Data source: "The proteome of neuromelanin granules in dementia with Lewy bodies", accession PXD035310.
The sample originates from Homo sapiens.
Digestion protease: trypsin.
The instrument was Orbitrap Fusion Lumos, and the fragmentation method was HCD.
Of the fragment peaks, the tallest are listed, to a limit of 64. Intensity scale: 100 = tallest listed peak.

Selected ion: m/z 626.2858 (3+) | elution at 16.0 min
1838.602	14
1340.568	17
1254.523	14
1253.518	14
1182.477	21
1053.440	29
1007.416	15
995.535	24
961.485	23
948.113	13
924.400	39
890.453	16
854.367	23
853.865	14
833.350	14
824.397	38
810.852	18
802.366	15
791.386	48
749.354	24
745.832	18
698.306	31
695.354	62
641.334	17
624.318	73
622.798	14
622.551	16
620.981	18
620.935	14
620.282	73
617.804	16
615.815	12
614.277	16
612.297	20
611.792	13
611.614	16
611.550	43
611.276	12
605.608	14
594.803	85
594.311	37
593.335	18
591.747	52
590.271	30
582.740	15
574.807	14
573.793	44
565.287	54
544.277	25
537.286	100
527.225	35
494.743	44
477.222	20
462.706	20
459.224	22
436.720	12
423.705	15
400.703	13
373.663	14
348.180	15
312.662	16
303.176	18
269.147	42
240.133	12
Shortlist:
1) (+57.02)-LSEHSSPEEEASPHQR 40%
Matched peaks:
1838.602	14 <?>
1340.568	17 <?>
1254.523	14 <b11 M+1>
1253.518	14 <b11>
1182.477	21 <b10>
1053.440	29 <b9>
1007.416	15 <?>
995.535	24 <?>
961.485	23 <?>
948.113	13 <?>
924.400	39 <b8>
890.453	16 <?>
854.367	23 <y15^2 M+1>
853.865	14 <y15^2>
833.350	14 <?>
824.397	38 <y7>
810.852	18 <?>
802.366	15 <?>
791.386	48 <?>
749.354	24 <?>
745.832	18 <y13^2>
698.306	31 <b6>
695.354	62 <y6>
641.334	17 <?>
624.318	73 <y5>
622.798	14 <?>
622.551	16 <?>
620.981	18 <?>
620.935	14 <?>
620.282	73 <precursor-H2O^3>
617.804	16 <?>
615.815	12 <?>
614.277	16 <?>
612.297	20 <?>
611.792	13 <?>
611.614	16 <?>
611.550	43 <?>
611.276	12 <b5>
605.608	14 <?>
594.803	85 <?>
594.311	37 <?>
593.335	18 <?>
591.747	52 <b10^2>
590.271	30 <y10^2>
582.740	15 <b10-H2O^2>
574.807	14 <?>
573.793	44 <?>
565.287	54 <?>
544.277	25 <?>
537.286	100 <y4>
527.225	35 <b9^2>
494.743	44 <?>
477.222	20 <y8^2>
462.706	20 <b8^2>
459.224	22 <?>
436.720	12 <?>
423.705	15 <?>
400.703	13 <?>
373.663	14 <?>
348.180	15 <y6^2>
312.662	16 <y5^2>
303.176	18 <y2>
269.147	42 <y4^2>
240.133	12 <b2-H2O>